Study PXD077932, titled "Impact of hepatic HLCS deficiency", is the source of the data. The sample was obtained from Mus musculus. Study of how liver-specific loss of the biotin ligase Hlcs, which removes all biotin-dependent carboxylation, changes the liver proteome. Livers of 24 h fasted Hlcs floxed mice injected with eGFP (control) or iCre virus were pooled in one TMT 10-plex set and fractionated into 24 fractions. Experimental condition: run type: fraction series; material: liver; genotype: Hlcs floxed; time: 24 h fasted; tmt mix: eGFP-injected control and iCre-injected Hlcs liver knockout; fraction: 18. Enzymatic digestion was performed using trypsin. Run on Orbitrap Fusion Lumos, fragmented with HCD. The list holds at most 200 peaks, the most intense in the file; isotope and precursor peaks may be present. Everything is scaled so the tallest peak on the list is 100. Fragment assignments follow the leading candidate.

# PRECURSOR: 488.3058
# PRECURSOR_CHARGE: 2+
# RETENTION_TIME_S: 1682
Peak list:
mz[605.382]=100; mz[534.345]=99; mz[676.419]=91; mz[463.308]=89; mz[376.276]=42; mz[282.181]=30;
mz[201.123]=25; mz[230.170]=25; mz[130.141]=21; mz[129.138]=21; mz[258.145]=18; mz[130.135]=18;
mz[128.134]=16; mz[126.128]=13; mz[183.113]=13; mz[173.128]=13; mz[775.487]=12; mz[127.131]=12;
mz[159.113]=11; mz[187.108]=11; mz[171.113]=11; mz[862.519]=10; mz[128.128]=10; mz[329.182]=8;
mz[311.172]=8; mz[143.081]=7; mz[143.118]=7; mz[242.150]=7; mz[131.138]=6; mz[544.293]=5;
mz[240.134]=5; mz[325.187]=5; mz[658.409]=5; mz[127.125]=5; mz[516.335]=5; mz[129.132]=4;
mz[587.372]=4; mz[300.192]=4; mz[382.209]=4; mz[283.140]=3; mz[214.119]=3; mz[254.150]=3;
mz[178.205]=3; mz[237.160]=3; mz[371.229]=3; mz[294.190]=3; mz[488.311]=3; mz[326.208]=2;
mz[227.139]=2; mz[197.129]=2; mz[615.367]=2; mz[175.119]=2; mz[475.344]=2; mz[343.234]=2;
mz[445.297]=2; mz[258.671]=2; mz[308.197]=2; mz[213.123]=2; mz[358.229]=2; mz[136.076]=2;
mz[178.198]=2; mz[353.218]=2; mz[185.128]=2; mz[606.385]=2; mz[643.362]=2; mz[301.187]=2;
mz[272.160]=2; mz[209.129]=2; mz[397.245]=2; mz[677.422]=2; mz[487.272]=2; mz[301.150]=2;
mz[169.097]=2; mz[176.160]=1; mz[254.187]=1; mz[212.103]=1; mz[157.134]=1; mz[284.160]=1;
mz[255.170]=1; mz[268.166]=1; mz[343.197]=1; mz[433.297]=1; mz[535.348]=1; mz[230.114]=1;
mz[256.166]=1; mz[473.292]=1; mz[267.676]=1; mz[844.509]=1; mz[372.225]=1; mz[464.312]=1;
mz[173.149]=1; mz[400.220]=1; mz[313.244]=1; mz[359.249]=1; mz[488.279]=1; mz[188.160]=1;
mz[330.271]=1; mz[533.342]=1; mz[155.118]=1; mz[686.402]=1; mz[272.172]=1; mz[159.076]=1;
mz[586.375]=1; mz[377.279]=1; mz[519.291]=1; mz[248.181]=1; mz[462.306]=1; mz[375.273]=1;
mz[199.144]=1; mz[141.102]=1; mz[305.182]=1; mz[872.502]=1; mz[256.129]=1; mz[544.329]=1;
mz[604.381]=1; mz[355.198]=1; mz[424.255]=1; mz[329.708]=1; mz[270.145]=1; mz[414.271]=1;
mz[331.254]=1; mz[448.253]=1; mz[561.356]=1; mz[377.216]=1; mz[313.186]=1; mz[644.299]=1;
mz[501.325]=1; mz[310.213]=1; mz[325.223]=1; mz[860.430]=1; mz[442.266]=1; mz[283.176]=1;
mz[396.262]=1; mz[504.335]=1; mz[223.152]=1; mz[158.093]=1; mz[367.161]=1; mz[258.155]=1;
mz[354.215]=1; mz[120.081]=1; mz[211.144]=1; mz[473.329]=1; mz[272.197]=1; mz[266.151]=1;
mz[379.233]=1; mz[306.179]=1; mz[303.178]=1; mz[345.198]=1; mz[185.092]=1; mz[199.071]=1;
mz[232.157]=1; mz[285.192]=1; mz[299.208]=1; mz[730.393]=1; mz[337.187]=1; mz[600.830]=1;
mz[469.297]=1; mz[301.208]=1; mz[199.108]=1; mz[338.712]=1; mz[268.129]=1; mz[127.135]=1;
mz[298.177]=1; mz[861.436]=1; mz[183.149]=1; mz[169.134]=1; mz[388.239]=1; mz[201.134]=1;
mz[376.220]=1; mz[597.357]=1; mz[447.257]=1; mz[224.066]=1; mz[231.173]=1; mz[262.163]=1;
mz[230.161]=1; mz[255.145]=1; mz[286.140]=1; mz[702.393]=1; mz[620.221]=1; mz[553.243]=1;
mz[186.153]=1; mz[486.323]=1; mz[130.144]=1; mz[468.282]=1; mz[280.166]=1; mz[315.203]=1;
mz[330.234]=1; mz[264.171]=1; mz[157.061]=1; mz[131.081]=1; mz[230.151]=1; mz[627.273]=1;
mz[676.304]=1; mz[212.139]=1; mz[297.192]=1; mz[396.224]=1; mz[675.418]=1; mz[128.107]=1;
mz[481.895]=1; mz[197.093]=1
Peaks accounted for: 376.276 (y1+); 463.308 (y2+); 534.345 (y3+); 605.382 (y4+); 676.419 (y5+); 338.712 (y5++); 775.487 (y6+); 862.519 (y7+); 201.123 (b2+); 300.192 (b3+); 371.229 (b4+); 442.266 (b5+); 359.249 (y1-NH3+); 445.297 (y2-H2O+); 516.335 (y3-H2O+); 587.372 (y4-H2O+); 294.190 (y4-H2O++); 658.409 (y5-H2O+); 329.708 (y5-H2O++); 844.509 (y7-H2O+); 183.113 (b2-H2O+); 282.181 (b3-H2O+); 353.218 (b4-H2O+); 424.255 (b5-H2O+); 173.128 (a2+); 272.197 (a3+); 343.234 (a4+); 414.271 (a5+); 131.081 (internal AS-CO); 143.081 (internal AA); 143.118 (internal VA-CO); 159.076 (internal AS); 159.113 (internal SV-CO); 169.097 (internal SV-H2O); 171.113 (internal VA); 187.108 (internal SV); 212.103 (internal AAS-H2O); 214.119 (internal AAA); 230.114 (internal AAS); 240.134 (internal SVA-H2O); 242.150 (internal VAA); 258.145 (internal SVA); 301.150 (internal AAAS); 313.186 (internal VAAA); 329.182 (internal SVAA); 230.170 (tag ion); 126.128 (tag reporter); 127.125 (tag reporter); 127.131 (tag reporter); 127.135 (tag reporter); 128.128 (tag reporter); 128.134 (tag reporter); 129.132 (tag reporter); 129.138 (tag reporter); 130.135 (tag reporter); 130.141 (tag reporter); 130.144 (tag reporter); 131.138 (tag reporter); 231.173 (tag ion M+1); 377.279 (y1+ M+1); 464.312 (y2+ M+1); 535.348 (y3+ M+1); 606.385 (y4+ M+1); 677.422 (y5+ M+1)
Assignment: ISVAAASK[TMT6plex] [0.99]
Calculated monoisotopic mass: 974.5963 Da
Precursor error: +0.7 ppm
Cleavages seen: 7 of 7
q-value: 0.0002
From protein: Proteasome subunit beta type-5 (Psmb5, O55234)
Position in protein: 133-140
Organism: Mus musculus